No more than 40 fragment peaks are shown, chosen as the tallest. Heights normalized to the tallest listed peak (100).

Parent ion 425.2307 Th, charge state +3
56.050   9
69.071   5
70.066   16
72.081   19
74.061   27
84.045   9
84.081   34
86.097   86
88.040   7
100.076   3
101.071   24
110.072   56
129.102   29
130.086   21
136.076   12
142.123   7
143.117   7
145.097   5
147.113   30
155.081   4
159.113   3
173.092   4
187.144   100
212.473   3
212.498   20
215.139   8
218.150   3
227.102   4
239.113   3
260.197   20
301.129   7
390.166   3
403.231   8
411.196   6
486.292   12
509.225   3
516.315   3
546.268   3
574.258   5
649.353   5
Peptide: TIATTHYPELK
Assignment confidence: 98%
Modifications: none | Theoretical neutral mass: 1272.6714 Da | Error: -0.9 ppm | Explained intensity: 79% | Bond coverage: 5 of 10 | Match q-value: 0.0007 | Protein match: Endonuclease MutS2 (mutS2, A0A3F3H1U5) | Location: 445-455 | Neutral mass: 1272.670 Da
Assigned peaks:
56.050   9 <?>
69.071   5 <?>
70.066   16 <imm. P>
72.081   19 <?>
74.061   27 <y1²⁺>
84.045   9 <imm. E-H2O>
84.081   34 <imm. K-NH3>
86.097   86 <imm. L/I>
88.040   7 <?>
100.076   3 <?>
101.071   24 <?>
110.072   56 <imm. H>
129.102   29 <y1-H2O>
130.086   21 <y1-NH3>
136.076   12 <imm. Y>
142.123   7 <?>
143.117   7 <?>
145.097   5 <AT-CO internal>
147.113   30 <y1>
155.081   4 <AT-H2O internal>
159.113   3 <?>
173.092   4 <AT internal>
187.144   100 <a2>
212.473   3 <?>
212.498   20 <?>
215.139   8 <b2>
218.150   3 <?>
227.102   4 <PE internal>
239.113   3 <TH internal>
260.197   20 <y2>
301.129   7 <HY internal>
390.166   3 <YPE internal>
403.231   8 <?>
411.196   6 <ATTH internal>
486.292   12 <y4>
509.225   3 <?>
516.315   3 <?>
546.268   3 <?>
574.258   5 <?>
649.353   5 <y5>

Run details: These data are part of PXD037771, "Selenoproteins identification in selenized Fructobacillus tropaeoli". Organism: Fructobacillus tropaeoli. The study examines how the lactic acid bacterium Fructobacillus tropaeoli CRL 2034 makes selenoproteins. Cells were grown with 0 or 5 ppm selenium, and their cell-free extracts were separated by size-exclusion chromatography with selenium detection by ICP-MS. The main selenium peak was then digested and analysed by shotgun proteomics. The digest was prepared with trypsin. These are HCD spectra acquired on Q Exactive HF.